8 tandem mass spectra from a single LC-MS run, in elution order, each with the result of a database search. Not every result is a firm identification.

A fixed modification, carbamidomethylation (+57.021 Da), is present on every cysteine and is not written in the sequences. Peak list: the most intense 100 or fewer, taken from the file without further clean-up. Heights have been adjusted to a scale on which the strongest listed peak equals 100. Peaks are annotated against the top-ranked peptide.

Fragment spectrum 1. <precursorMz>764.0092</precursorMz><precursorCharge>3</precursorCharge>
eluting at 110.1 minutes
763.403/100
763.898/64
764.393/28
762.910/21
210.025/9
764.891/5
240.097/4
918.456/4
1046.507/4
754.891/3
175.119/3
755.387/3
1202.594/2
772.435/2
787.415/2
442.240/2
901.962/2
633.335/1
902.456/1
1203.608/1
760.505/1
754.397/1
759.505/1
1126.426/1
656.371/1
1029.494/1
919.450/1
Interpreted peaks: y4 (442.240), y6 (656.371), y7 (787.415), y8 (918.456), y9 (1046.507), y11 (1202.594), y9-NH3 (1029.494), b2-NH3 (240.097), b10-H2O (1126.426), y11 isotope (1203.608)
Best match: QQEEEENAEGVQMMTLHASK picked at isotope +1 - probable

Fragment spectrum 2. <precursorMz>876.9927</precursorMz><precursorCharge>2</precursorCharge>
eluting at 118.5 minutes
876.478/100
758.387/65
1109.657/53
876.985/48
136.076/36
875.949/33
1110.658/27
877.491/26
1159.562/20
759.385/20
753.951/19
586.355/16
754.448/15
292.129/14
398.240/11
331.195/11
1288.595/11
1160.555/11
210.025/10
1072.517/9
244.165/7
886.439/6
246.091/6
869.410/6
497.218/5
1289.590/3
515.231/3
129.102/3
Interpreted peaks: y6 (586.355), y11 (1109.657), y15++ (753.951), b2 (246.091), b5 (515.231), b8 (869.410), y1-H2O (129.102), b5-H2O (497.218), internal PTAK (398.240), y15++ isotope (754.448), y11 isotope (1110.658)
Best match: MNPTAKPELLAPAGTLK picked at isotope +1 - probable

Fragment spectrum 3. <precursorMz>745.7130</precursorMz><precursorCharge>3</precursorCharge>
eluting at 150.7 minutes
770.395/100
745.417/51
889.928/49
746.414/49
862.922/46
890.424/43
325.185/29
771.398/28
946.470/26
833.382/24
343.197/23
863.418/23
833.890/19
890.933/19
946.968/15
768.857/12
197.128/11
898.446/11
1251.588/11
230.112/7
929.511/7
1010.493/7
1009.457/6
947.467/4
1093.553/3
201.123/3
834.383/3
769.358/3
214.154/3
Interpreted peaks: y7 (770.395), y8 (898.446), y11 (1251.588), y14++ (768.857), y15++ (833.382), y16++ (889.928), y17++ (946.470), y18++ (1010.493), b3 (343.197), b2-H2O (197.128), b3-H2O (325.185), internal TQ (230.112), y14++ isotope (769.358), y7 isotope (771.398), y15++ isotope (833.890), y16++ isotope (890.424), y16++ 2nd isotope (890.933), y17++ isotope (946.968), y17++ 2nd isotope (947.467)
Best match: LTQILEDAVSEHQPPMVNGR picked at isotope +1 - probable

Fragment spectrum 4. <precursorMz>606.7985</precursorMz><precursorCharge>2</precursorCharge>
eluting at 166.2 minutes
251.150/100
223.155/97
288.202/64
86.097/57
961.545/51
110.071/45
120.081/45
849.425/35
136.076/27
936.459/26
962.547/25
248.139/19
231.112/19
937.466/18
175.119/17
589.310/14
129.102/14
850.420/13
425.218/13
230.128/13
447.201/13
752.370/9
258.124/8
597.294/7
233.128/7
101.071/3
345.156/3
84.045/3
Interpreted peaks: y1 (175.119), y2 (288.202), y4 (589.310), y5 (752.370), y6 (849.425), y6++ (425.218), y7 (936.459), b2-H2O (258.124), b3-H2O (345.156), a1 (101.071), a2 (248.139), precursor-H2O++ (597.294), internal PYW (447.201), imm Q-NH3 (84.045), imm L/I (86.097), imm F (120.081), imm Y (136.076), y7 isotope (937.466)
Best match: QFSPYWDLR picked at isotope +1 - secure

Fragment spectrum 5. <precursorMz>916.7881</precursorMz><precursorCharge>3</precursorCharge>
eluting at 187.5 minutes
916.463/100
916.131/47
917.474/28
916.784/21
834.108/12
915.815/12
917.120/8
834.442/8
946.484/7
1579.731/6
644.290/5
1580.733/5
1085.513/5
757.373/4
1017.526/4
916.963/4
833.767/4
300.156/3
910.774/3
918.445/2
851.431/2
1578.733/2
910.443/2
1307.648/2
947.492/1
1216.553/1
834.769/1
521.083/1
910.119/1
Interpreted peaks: y6 (644.290), y7 (757.373), y10 (1085.513), y11 (1216.553), b3 (300.156), b8-H2O (851.431), precursor-H2O+++ (910.119), precursor-NH3+++ (910.443), precursor-NH3+++ isotope (910.774)
Best match: VAEVFHSVAAKYDLMNDVLSGGMHR picked at isotope +2 - uncertain

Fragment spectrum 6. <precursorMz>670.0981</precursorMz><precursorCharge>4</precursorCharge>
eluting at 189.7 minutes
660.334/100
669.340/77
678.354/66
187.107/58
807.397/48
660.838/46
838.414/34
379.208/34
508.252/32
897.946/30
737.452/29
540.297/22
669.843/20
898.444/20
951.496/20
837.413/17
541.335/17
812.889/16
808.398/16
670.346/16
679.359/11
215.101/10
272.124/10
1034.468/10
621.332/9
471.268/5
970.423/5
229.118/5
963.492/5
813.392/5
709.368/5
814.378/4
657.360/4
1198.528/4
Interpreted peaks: y3 (379.208), y4 (508.252), y5 (621.332), y6 (678.354), y7 (807.397), y9 (963.492), b2 (229.118), b5 (541.335), b7 (737.452), y6-H2O (660.334), precursor++++ (669.843), y6 isotope (679.359), y7 isotope (808.398)
Best match: DLAKLPVPKEVCEAYGVEGLEFGR picked at isotope +1 - probable

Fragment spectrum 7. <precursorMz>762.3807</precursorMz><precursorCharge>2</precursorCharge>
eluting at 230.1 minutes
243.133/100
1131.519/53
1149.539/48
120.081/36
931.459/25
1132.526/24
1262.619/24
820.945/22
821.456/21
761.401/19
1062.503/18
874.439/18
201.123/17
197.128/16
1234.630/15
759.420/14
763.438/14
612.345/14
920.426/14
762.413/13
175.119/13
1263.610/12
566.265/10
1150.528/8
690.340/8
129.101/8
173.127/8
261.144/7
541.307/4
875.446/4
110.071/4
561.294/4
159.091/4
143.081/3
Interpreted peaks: y2 (261.144), b5 (541.307), b6 (612.345), b7 (759.420), b8 (874.439), b9 (931.459), b10 (1062.503), b11 (1149.539), b12 (1262.619), y2-H2O (243.133), b11-H2O (1131.519), b11-H2O++ (566.265), a12 (1234.630), internal SI-CO (173.127), internal SI (201.123), imm F (120.081), b8 isotope (875.446), b11-H2O isotope (1132.526)
Best match: RGVEVAFDGMSIEL picked at isotope +1 - secure

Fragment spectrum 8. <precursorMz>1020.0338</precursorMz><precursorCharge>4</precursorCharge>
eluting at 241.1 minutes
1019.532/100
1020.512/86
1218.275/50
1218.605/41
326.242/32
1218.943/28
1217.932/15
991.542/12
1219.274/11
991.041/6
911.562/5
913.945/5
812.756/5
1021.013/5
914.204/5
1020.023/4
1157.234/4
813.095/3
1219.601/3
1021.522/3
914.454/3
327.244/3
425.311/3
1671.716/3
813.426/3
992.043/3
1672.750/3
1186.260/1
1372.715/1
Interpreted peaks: y8 (911.562), y12 (1372.715), y18++ (991.041), y34+++ (1217.932), b3 (326.242), b4 (425.311), b3 isotope (327.244), y18++ isotope (991.542), y18++ 2nd isotope (992.043), y34+++ isotope (1218.275), y34+++ 2nd isotope (1218.605), y34+++ 3rd isotope (1218.943)
Best match: LIVVPSGMDAADDYIVEHAVPGELVICSDVPLADRLVK picked at isotope +1 - outside chance; or LIVVPSGMDAADDYLVEHAVPGELVICSDVPLADRLVK picked at isotope +1 - outside chance

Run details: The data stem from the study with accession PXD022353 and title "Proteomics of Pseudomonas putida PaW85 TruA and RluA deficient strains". The sample material stems from Pseudomonas putida KT2440. Sample details: strain: PaW85 (KT2440 isogenic); material: whole cells; genotype: truA deletion; medium: M9 glucose + casamino acids; time: mid-log phase. Enzymatic digestion was performed using trypsin. Instrument | LTQ Orbitrap XL.